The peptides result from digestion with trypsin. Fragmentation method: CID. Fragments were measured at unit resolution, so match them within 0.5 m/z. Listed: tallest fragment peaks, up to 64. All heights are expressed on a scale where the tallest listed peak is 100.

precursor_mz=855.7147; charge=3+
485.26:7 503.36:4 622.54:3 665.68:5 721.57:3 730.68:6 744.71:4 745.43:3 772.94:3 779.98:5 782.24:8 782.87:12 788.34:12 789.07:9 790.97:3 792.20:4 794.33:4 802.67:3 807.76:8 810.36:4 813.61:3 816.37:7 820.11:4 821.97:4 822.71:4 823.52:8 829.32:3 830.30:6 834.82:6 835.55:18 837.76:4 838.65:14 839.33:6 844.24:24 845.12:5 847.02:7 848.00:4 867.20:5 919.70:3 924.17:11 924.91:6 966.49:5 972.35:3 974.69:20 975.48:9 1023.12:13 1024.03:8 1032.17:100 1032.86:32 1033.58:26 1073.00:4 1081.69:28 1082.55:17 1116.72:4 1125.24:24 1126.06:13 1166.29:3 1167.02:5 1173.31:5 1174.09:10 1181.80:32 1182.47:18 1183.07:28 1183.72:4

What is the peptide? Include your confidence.
TTNSVDTNSSVENHIGDGDSSVDSK (confidence 99%)

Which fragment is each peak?
485.26 b5-H2O; 503.36 b5; 779.98 y15++; 794.33 y8; 823.52 y16++; 924.17 y18++; 966.49 y10; 974.69 y19++; 1023.12 y20-H2O++; 1032.17 y20++; 1081.69 y21++; 1125.24 y22++; 1181.80 y23++

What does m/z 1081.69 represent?
What appears at m/z 1081.69 is y21++, namely the last 21 residues (VDTNSSVENHIGDGDSSVDSK), charge 2+.